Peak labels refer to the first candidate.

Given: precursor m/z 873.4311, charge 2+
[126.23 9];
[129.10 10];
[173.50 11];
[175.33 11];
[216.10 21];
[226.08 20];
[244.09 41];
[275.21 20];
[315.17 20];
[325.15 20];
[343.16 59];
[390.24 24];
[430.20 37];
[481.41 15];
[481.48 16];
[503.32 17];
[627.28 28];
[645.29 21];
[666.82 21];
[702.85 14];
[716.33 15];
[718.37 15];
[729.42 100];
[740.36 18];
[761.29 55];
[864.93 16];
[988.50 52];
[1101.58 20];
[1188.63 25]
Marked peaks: y2 275.21; y3 390.24; y4 503.32; y6 729.42; y9 988.50; y10 1101.58; y11 1188.63; b2 244.09; b3 343.16; b4 430.20; b6 645.29; y1-H2O 129.10; b2-H2O 226.08; b3-H2O 325.15; b6-H2O 627.28; b7-H2O 740.36; a2 216.10; a3 315.17; parent-NH3²⁺ 864.93
Match: (fo)-NTVSQSISGDPEIDKK (prob. 0.90)
PTMs: formylation on the N-terminus; Formula: C72H120N20O30; Calculated mass: 1744.8479 Da; Mass error: -0.2 ppm; Intensity explained: 76%; Bonds covered: 10 of 15; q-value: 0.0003; Protein match: Eukaryotic translation initiation factor 2A (EIF2A, Q9BY44); Organism: Homo sapiens; Order not shown by the fragments: N1-T2, S8-D10, P11-E12

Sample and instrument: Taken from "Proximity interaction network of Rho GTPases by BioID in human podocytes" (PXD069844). The biological material was derived from Homo sapiens. The sample: material: immortalized podocytes, streptavidin pulldown; treatment: BioID bait Rac1; genotype: wild type. Peptides were generated by digestion with trypsin. Instrument | Orbitrap Fusion.